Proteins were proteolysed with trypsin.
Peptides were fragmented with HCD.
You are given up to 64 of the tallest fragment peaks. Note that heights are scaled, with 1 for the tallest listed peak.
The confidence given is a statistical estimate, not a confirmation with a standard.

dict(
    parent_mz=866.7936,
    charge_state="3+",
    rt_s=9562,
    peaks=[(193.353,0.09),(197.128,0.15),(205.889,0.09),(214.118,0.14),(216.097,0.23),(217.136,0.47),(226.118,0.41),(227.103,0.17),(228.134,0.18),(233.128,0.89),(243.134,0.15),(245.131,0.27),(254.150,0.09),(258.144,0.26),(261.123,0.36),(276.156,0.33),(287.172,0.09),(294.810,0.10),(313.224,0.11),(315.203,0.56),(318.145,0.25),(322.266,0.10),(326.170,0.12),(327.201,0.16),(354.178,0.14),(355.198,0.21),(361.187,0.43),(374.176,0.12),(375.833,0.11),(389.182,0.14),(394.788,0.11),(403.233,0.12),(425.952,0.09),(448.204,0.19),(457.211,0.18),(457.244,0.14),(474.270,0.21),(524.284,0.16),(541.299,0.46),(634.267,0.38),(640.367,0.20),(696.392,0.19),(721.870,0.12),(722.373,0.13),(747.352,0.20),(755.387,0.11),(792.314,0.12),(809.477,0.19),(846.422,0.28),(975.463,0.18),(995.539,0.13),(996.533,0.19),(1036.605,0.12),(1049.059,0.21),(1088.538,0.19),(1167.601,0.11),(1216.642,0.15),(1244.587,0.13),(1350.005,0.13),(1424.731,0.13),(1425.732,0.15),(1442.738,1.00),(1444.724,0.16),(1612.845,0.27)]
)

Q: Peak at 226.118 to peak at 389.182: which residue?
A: The gap comes to 163.064. The residue that fits is tyrosine (Y), residue mass 163.063.

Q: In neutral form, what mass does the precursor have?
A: That works out to 2597.359 Da: (m/z − 1.00728) × 3.

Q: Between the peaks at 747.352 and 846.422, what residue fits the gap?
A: The gap equals 99.070 and corresponds to valine (V), which has a residue mass of 99.068.

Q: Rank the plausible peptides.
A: AGPYISGAVGLGLPEKLEVLGEGDEK (confidence 99%)

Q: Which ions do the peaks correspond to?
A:
| m/z | ion |
|---|---|
| 216.097 | int. SGA |
| 226.118 | b3 |
| 228.134 | int. GAV |
| 258.144 | y2-H2O |
| 276.156 | y2 |
| 318.145 | int. GPY |
| 327.201 | int. VGLG |
| 355.198 | int. PEK |
| 361.187 | a4 |
| 374.176 | y7++ |
| 389.182 | b4 |
| 448.204 | y4 |
| 634.267 | y6 |
| 696.392 | int. PEKLEV |
| 721.870 | y13++ |
| 722.373 | y13++ M+1 |
| 747.352 | y7 |
| 846.422 | y8 |
| 975.463 | y9 |
| 996.533 | y20-H2O++ |
| 1049.059 | y21++ |
| 1088.538 | y10 |
| 1216.642 | y11 |
| 1424.731 | y13-H2O |
| 1425.732 | y13-H2O M+1 |
| 1442.738 | y13 |
| 1612.845 | y15 |

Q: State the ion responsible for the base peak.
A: The peak at m/z 1442.738 comes from y13, that is, the last 13 residues (PEKLEVLGEGDEK), charge 1+.

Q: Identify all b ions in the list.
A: b3 and b4.

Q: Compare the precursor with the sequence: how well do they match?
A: Theoretical m/z = 866.7936, thus error = 0.0 ppm.